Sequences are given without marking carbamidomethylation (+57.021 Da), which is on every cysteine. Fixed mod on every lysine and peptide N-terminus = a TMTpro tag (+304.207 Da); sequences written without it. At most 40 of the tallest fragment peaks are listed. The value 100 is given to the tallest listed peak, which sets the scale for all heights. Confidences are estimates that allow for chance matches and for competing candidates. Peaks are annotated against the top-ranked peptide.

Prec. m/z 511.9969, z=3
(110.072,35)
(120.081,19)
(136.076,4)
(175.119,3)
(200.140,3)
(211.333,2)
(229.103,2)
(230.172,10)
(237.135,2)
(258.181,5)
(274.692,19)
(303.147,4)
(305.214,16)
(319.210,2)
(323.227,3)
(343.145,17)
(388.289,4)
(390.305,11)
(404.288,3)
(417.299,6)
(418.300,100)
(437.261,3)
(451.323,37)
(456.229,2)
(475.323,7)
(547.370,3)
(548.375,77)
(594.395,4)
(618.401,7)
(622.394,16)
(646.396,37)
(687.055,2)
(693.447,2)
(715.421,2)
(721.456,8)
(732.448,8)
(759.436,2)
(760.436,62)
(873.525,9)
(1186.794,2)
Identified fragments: {"b(1)": 418.300, "y(2)": 548.375, "b(4)": 760.436, "b(3)": 646.396, "y(1)": 451.323, "y(2)²⁺": 274.692, "PMN internal": 343.145, "tag ion": 305.214, "a(1)": 390.305, "b(5)": 873.525, "a(4)": 732.448, "a(3)": 618.401, "PM internal": 229.103, "PMNL internal": 456.229}
Putative peptide: LPMNLLPK
How sure: 99%
Elemental formula: C59[13C]14H126N12[15N]4O16S
Monoisotopic mass: 1532.9610 Da
Precursor mass error: +5.2 ppm
Protein match: Deubiquitinating protein VCPIP1 (Vcpip1, Q8CDG3)
Protein positions: 368-375
Species: Mus musculus
Order not fixed by the main ion series: P2-M3

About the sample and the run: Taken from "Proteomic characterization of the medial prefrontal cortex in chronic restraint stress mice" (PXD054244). The sample analysed here came from Mus musculus. Sample conditions: material: medial prefrontal cortex. Proteins were digested with trypsin. Mass spectrometer used: Orbitrap Fusion Lumos.